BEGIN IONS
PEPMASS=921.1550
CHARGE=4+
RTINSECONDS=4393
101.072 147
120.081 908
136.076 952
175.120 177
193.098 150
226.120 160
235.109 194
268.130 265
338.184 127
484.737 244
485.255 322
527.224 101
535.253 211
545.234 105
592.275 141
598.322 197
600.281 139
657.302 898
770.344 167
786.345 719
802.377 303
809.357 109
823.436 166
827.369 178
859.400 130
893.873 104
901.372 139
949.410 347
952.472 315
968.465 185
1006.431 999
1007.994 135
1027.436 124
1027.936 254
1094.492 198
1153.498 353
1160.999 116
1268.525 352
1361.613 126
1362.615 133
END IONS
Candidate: GSQGSQGPAGPP(ox)GPP(ox)GPP(ox)GPP(ox)GPSGGGYDFGYEGDFYR [30%]
Interpreted peaks: 101.07 = imm Q, 120.08 = imm F, 136.08 = imm Y, 175.12 = y1, 226.12 = internal GPA, 268.13 = internal GPP(ox), 338.18 = y2, 485.26 = y3, 527.22 = b6-H2O, 535.25 = internal PP(ox)GPP(ox)G, 545.23 = b6, 600.28 = y4, 657.30 = y5, 770.34 = b9, 786.35 = y6, 809.36 = b10-H2O, 827.37 = b10, 893.87 = y16(2+), 949.41 = y7, 1006.43 = y8, 1027.44 = y19(2+), 1027.94 = y19(2+) M+1, 1094.49 = b13, 1153.50 = y9, 1161.00 = y22(2+), 1268.53 = y10, 1361.61 = b16, 1362.62 = b16 M+1

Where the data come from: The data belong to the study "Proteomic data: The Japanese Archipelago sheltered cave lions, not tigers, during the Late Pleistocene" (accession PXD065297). Experimental condition: organism: Panthera leo; material: bone; setting: modern museum specimen; extract: ammonium bicarbonate extraction, trypsin digestion. Enzymatic digestion was performed using trypsin. Fragmentation: HCD; instrument: Orbitrap Exploris 480.